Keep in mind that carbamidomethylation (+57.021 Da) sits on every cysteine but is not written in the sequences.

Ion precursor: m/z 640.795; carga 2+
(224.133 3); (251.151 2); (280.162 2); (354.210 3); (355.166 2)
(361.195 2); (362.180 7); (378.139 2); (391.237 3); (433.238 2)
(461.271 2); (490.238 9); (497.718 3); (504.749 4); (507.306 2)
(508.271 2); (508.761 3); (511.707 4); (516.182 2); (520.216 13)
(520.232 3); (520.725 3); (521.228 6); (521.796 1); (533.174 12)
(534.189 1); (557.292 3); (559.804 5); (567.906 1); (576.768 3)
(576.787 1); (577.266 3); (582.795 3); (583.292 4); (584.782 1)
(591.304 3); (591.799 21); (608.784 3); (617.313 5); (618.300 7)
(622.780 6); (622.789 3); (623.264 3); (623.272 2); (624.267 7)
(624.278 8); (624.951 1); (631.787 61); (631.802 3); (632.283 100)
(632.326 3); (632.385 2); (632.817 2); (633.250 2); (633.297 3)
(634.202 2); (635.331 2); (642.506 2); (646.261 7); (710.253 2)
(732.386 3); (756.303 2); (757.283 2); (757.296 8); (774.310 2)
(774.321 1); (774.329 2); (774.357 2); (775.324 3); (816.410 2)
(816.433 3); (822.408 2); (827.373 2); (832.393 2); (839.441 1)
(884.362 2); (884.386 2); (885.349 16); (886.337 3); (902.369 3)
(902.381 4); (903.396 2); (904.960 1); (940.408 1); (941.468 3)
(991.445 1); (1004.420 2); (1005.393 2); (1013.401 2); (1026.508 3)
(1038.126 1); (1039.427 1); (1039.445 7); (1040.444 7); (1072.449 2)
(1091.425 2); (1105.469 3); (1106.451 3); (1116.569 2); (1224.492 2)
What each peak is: 251.151: int IH; 361.195: b3-H2O; 362.180: b3-NH3; 490.238: b4-NH3; 511.707: y7-NH3++; 520.216: y7++; 533.174: y3; 576.768: y8++; 577.266: y8++ M+1; 591.799: p-H3PO4++; 617.313: b5-H2O; 618.300: b5-NH3; 631.787: p-H2O++; 632.283: p-NH3++; 635.331: b5; 646.261: y4; 756.303: y5-H2O; 757.296: y5-NH3; 774.321: y5; 884.362: y6-H2O; 885.349: y6-NH3; 902.381: y6; 991.445: b7; 1039.427: y7; 1106.451: b8
Suggested sequence: QIHQQLY[Phospho]DR
Assignment confidence: very high
Protein match: Tubulin-specific chaperone D (TBCD, Q9BTW9)
Protein positions: 657-665
Stretches of unproven order: none

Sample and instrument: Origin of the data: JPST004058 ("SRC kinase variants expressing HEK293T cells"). The specimen is from Homo sapiens. Experimental condition: strain: HEK293T; material: cell lysate; extract: TiO2 phosphopeptide enrichment. Protein digestion was performed with trypsin.